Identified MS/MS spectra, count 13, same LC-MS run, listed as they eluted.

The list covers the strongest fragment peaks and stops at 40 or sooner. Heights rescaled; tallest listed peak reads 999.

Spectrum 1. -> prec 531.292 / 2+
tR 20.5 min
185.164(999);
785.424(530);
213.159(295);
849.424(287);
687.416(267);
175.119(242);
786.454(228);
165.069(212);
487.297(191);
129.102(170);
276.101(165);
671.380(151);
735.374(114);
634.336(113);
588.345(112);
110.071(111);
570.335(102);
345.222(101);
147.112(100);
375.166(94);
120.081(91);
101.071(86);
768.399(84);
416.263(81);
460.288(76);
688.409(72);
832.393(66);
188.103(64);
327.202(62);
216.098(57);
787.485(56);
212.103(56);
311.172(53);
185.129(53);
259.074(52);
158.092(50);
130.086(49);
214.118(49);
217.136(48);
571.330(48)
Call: LVNTM(ox)AAGLR, probability 99%
PTMs: oxidation on M5; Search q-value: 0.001
Fragment matches: 158.092 (y1-NH3), 175.119 (y1), 185.164 (a2), 188.103 (internal NT-CO), 213.159 (b2), 214.118 (internal VN), 216.098 (internal NT), 327.202 (b3), 345.222 (y3), 416.263 (y4), 487.297 (y5), 570.335 (y6-CH4SO), 634.336 (y6), 671.380 (y7-CH4SO), 735.374 (y7), 785.424 (y8-CH4SO), 832.393 (y8-NH3), 849.424 (y8)

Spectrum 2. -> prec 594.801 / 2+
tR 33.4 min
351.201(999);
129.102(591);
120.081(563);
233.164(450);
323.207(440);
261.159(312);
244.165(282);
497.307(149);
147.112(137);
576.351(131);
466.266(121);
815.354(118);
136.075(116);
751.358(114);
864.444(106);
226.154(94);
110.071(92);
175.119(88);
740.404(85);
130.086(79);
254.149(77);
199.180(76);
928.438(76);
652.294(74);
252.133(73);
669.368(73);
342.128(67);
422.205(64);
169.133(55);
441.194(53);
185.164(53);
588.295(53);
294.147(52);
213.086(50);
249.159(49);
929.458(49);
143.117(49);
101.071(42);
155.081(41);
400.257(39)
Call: FLIYTEGAM(ox)K, probability 99%
PTMs: oxidation on M9; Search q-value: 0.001
Fragment matches: 120.081 (Imm-F), 129.102 (y1-H2O), 130.086 (y1-NH3), 136.075 (Imm-Y), 147.112 (y1), 233.164 (a2), 261.159 (b2), 294.147 (y2), 422.205 (y4), 588.295 (y6-CH4SO), 652.294 (y6), 751.358 (y7-CH4SO), 815.354 (y7), 864.444 (y8-CH4SO), 928.438 (y8)

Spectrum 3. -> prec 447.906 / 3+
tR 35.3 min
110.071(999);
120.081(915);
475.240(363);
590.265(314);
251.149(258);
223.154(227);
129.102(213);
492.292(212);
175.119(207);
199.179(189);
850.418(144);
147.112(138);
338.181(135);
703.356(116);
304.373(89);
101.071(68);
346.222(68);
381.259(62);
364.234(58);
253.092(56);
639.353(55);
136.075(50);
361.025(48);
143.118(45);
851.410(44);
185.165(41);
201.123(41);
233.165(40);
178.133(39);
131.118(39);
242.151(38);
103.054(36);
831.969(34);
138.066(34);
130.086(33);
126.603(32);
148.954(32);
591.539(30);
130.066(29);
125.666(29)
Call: HLLQFIDHYR, probability 99%
PTMs: none; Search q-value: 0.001
Fragment matches: 101.071 (Imm-Q), 110.071 (Imm-H), 120.081 (Imm-F), 136.075 (Imm-Y), 175.119 (y1), 223.154 (a2), 242.151 (internal LQ), 251.149 (b2), 253.092 (internal DH), 338.181 (y2), 346.222 (b3-H2O), 364.234 (b3), 475.240 (y3), 492.292 (b4), 590.265 (y4), 639.353 (b5), 703.356 (y5), 850.418 (y6)

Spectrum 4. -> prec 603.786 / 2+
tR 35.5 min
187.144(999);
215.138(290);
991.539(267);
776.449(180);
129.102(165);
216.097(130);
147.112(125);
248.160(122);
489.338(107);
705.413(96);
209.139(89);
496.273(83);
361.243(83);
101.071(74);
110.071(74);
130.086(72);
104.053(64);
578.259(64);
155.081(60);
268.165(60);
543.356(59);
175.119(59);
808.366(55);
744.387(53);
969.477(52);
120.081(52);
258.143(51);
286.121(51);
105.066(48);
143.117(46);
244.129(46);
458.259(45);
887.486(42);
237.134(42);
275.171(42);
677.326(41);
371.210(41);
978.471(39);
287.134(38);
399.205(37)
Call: MPGIMVGMDQK, probability 99%
PTMs: none; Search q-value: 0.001
Fragment matches: 101.071 (Imm-Q), 104.053 (Imm-M), 129.102 (y1-H2O), 130.086 (y1-NH3), 147.112 (y1), 258.143 (y2-NH3), 275.171 (y2), 286.121 (b3), 371.210 (a4), 399.205 (b4), 578.259 (y5), 677.326 (y6), 808.366 (y7), 978.471 (y9)

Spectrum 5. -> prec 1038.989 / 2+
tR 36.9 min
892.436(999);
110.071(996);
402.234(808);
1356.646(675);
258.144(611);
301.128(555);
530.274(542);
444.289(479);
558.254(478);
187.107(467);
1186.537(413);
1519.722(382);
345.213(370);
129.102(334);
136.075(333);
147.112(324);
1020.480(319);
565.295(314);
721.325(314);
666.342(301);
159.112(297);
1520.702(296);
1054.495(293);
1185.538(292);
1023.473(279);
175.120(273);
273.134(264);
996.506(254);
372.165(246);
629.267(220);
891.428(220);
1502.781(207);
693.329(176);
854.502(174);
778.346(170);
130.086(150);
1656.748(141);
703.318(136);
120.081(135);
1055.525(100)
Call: SVAYHYGLYMPETYGPTK, probability 99%
PTMs: none; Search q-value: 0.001
Fragment matches: 110.071 (Imm-H), 129.102 (y1-H2O), 130.086 (y1-NH3), 136.075 (Imm-Y), 147.112 (y1), 159.112 (a2), 187.107 (b2), 258.144 (b3), 273.134 (internal YH-CO), 301.128 (internal YH), 345.213 (y3), 372.165 (internal AYH), 402.234 (y4), 565.295 (y5), 666.342 (y6), 693.329 (a6), 703.318 (b6-H2O), 721.325 (b6), 778.346 (b7), 891.428 (b8), 892.436 (y8), 1023.473 (y9), 1054.495 (b9), 1185.538 (b10), 1186.537 (y10), 1356.646 (y12), 1519.722 (y13), 1656.748 (y14)

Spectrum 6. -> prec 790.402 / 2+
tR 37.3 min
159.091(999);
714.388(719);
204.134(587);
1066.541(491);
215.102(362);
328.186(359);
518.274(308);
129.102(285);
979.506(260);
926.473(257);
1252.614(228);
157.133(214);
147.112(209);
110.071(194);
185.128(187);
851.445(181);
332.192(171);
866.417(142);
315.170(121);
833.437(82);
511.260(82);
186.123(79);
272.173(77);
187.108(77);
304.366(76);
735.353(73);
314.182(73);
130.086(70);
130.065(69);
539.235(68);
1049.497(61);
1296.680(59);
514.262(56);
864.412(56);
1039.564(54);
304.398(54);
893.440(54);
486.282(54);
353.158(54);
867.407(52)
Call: VDIWSGAHPVWQGK, probability 99%
PTMs: none; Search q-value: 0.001
Fragment matches: 110.071 (Imm-H), 129.102 (y1-H2O), 130.086 (y1-NH3), 147.112 (y1), 159.091 (Imm-W), 186.123 (y2-H2O), 187.108 (a2), 204.134 (y2), 215.102 (b2), 314.182 (y3-H2O), 315.170 (y3-NH3), 328.186 (b3), 332.192 (y3), 353.158 (internal SGAH), 514.262 (b4), 518.274 (y4), 714.388 (y6), 851.445 (y7), 866.417 (b8), 979.506 (y9), 1049.497 (y10-NH3), 1066.541 (y10), 1252.614 (y11)

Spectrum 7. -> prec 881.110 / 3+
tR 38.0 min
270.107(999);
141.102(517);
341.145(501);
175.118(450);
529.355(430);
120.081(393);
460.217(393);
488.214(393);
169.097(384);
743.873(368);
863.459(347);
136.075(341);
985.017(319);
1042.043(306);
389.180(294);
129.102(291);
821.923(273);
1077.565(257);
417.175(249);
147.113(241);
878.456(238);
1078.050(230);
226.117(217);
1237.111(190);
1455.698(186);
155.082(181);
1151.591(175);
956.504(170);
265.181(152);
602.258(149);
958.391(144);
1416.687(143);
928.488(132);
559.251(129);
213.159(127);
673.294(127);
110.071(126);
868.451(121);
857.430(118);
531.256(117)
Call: APGDFANGGVLGVPNGSTMPLGEARTR, probability 90%
PTMs: none; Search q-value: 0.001
Fragment matches: 120.081 (Imm-F), 141.102 (a2), 155.082 (internal PG), 169.097 (b2), 175.118 (y1), 213.159 (internal VL), 226.117 (b3), 270.107 (internal PGD), 341.145 (b4), 417.175 (internal PGDF), 460.217 (a5), 488.214 (b5), 531.256 (a6), 559.251 (b6), 602.258 (internal PGDFAN), 673.294 (b7), 743.873 (y14++), 821.923 (y16++), 857.430 (y26+++), 878.456 (y17++), 956.504 (y19++), 985.017 (y20++), 1042.043 (y21++), 1077.565 (y22++), 1237.111 (y25++)

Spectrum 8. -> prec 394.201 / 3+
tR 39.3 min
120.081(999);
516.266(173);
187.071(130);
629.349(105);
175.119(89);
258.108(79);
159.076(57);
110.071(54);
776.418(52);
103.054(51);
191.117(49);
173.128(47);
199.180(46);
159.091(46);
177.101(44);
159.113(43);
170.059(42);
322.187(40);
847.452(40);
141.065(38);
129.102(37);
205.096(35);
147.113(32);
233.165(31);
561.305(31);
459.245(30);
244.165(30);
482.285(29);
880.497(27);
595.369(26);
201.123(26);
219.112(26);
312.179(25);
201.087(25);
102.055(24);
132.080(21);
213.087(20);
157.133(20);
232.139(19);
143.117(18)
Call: FGEAFLGHFR, probability 99%
PTMs: none; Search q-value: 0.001
Fragment matches: 102.055 (Imm-E), 110.071 (Imm-H), 120.081 (Imm-F), 159.076 (internal GE-CO), 175.119 (y1), 177.101 (a2), 187.071 (internal GE), 191.117 (internal AF-CO), 201.087 (internal EA), 205.096 (b2), 219.112 (internal AF), 258.108 (internal GEA), 322.187 (y2), 459.245 (y3), 516.266 (y4), 629.349 (y5), 776.418 (y6), 847.452 (y7)

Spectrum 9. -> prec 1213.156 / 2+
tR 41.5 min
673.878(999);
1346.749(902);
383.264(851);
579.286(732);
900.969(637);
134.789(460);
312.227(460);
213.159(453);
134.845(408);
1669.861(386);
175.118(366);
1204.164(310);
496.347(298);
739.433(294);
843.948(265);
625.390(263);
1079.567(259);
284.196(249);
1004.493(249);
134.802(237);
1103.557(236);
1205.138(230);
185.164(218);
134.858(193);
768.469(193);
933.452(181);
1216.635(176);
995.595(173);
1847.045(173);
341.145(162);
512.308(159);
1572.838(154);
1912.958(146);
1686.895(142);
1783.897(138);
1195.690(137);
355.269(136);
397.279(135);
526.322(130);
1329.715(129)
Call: VIVAIENPQDIIVASQRPYGSR, probability 90%
PTMs: none; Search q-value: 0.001
Fragment matches: 175.118 (y1), 185.164 (a2), 213.159 (b2), 284.196 (internal IVA), 312.227 (b3), 341.145 (internal ENP), 355.269 (a4), 383.264 (b4), 397.279 (internal IVAI), 496.347 (b5), 579.286 (y5), 625.390 (b6), 673.878 (y12++), 739.433 (b7), 843.948 (y15++), 900.969 (y16++), 933.452 (y8-NH3), 1004.493 (y9-NH3), 1079.567 (b10), 1103.557 (y10-NH3), 1204.164 (p-H2O++), 1216.635 (y11-NH3), 1329.715 (y12-NH3), 1346.749 (y12), 1669.861 (y15-NH3), 1686.895 (y15), 1783.897 (y16-NH3), 1847.045 (b17), 1912.958 (y17-NH3)

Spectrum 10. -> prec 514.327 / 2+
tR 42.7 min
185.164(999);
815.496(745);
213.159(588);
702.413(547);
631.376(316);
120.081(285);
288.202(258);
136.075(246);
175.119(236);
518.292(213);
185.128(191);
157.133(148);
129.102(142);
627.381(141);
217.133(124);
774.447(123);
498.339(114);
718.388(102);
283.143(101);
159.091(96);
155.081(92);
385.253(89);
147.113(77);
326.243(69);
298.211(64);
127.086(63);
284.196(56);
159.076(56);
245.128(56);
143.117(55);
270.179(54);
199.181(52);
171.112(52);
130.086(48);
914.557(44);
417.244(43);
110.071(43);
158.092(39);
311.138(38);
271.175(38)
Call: LVIALTEIR, probability 99%
PTMs: none; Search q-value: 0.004
Fragment matches: 157.133 (internal IA-CO), 158.092 (y1-NH3), 175.119 (y1), 185.128 (internal IA), 185.164 (a2), 213.159 (b2), 271.175 (y2-NH3), 284.196 (internal VIA), 288.202 (y2), 298.211 (internal IAL), 326.243 (b3), 417.244 (y3), 518.292 (y4), 631.376 (y5), 702.413 (y6), 815.496 (y7), 914.557 (y8)

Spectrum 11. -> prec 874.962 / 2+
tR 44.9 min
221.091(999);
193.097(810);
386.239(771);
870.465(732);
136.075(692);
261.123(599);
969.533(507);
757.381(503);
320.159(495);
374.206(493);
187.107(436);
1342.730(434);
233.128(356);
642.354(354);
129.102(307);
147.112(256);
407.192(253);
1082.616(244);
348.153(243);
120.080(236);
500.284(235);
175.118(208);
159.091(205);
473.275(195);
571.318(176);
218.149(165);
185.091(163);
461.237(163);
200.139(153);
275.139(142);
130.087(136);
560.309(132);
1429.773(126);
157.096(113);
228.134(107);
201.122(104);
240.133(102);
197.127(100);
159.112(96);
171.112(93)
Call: GYVSPYLVLDAANPAAK, probability 99%
PTMs: none; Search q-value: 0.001
Fragment matches: 129.102 (y1-H2O), 130.087 (y1-NH3), 136.075 (Imm-Y), 147.112 (y1), 157.096 (internal SP-CO), 159.112 (internal VS-CO), 185.091 (internal SP), 187.107 (internal VS), 193.097 (a2), 200.139 (y2-H2O), 201.122 (y2-NH3), 218.149 (y2), 221.091 (b2), 233.128 (internal PY-CO), 240.133 (internal PAA), 261.123 (internal PY), 320.159 (b3), 348.153 (internal SPY), 374.206 (internal PYL), 386.239 (y4), 407.192 (b4), 461.237 (internal SPYL), 473.275 (internal PYLV), 500.284 (y5), 571.318 (y6), 642.354 (y7), 757.381 (y8), 870.465 (y9), 969.533 (y10), 1082.616 (y11), 1342.730 (y13), 1429.773 (y14)

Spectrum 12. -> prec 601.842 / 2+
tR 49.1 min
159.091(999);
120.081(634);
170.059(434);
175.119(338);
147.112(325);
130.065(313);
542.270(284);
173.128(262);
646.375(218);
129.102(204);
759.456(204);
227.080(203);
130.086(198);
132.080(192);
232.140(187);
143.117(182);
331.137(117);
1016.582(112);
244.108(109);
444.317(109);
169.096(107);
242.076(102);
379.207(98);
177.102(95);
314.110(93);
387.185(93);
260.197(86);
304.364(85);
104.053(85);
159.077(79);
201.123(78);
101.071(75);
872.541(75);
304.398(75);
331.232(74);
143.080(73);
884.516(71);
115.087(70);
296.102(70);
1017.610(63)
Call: WGSLISDLALK, probability 99%
PTMs: none; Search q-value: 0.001
Fragment matches: 129.102 (y1-H2O), 130.086 (y1-NH3), 147.112 (y1), 159.091 (Imm-W), 244.108 (b2), 260.197 (y2), 331.137 (b3), 331.232 (y3), 387.185 (internal SDLA), 444.317 (y4), 646.375 (y6), 759.456 (y7), 872.541 (y8), 1016.582 (y10)

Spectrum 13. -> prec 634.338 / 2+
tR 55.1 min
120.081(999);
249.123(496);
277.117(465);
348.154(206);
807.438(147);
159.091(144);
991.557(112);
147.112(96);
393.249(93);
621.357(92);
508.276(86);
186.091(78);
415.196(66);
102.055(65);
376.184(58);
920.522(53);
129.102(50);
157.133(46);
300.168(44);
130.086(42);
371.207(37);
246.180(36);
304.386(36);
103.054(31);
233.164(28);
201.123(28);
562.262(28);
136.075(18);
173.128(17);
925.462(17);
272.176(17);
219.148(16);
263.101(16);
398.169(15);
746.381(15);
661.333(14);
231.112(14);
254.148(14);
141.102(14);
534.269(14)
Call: FEALWLDFVK, probability 99%
PTMs: none; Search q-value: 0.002
Fragment matches: 102.055 (Imm-E), 120.081 (Imm-F), 129.102 (y1-H2O), 130.086 (y1-NH3), 147.112 (y1), 159.091 (Imm-W), 246.180 (y2), 249.123 (a2), 263.101 (internal DF), 272.176 (internal LW-CO), 277.117 (b2), 300.168 (internal LW), 348.154 (b3), 371.207 (internal ALW), 376.184 (internal LDF), 393.249 (y3), 415.196 (internal WLD), 508.276 (y4), 562.262 (internal WLDF), 621.357 (y5), 807.438 (y6), 920.522 (y7), 991.557 (y8)

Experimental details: The sample was sourced from Prorocentrum donghaiense. Metaproteomic comparison of field-collected cells of the bloom-forming marine dinoflagellate Prorocentrum donghaiense at non-bloom, mid-bloom and late-bloom stages, asking how high biomass growth is sustained under low CO2 and inorganic nutrients. The deposited runs appear to be high-pH fractions of peptide samples. Sample details: material: cells (field phytoplankton); setting: coastal sea, dinoflagellate bloom area; extract: tryptic peptides, high-pH reversed-phase fraction. Digestion protease: trypsin. The measurements used Q Exactive HF as the mass spectrometer and HCD for fragmentation.